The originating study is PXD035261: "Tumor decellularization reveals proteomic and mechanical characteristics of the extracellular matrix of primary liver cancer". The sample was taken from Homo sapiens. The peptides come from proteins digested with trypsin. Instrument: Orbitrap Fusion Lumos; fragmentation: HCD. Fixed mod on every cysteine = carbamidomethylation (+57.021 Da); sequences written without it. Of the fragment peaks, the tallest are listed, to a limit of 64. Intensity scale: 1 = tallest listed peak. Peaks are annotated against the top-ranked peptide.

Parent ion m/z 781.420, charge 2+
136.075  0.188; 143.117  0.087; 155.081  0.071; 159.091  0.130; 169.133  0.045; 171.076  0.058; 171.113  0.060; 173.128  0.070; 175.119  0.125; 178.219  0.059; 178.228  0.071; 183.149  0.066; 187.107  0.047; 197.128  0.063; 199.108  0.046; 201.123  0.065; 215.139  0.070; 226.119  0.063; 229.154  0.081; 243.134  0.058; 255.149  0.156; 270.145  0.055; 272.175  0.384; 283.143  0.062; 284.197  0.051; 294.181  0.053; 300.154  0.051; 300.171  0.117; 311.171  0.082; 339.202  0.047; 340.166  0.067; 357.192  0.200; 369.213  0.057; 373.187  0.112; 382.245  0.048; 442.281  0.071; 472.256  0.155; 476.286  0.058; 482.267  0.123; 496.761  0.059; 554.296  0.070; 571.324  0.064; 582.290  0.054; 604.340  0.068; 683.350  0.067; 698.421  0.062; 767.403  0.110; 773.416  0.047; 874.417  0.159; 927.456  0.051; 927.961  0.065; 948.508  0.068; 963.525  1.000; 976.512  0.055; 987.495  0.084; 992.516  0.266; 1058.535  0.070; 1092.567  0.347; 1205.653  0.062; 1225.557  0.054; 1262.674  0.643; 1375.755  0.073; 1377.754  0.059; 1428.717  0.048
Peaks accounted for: 136.075 (Imm-Y), 143.117 (LG-CO internal), 159.091 (Imm-W), 169.133 (PV-CO internal), 171.113 (LG internal), 175.119 (y(1)), 197.128 (PV internal), 215.139 (LT internal), 243.134 (LE internal), 272.175 (a(2)), 284.197 (LGL internal), 300.154 (GLE internal), 300.171 (b(2)), 357.192 (b(3)), 476.286 (y(4)), 482.267 (y(8)++), 604.340 (y(5)), 767.403 (y(6)), 963.525 (y(8)), 1092.567 (y(9)), 1205.653 (y(10)), 1262.674 (y(11)), 1375.755 (y(12))
Possible peptides:
1. WLGLEPVYQLTSR | 0.99
Mods: none | Theoretical neutral mass: 1560.8300 Da | Share of listed intensity explained: 57% | Organism: Homo sapiens | Measured neutral mass: 1560.825 Da | Termini: one end was not made by the enzyme | Order taken from the database: P6-V7, L10-S12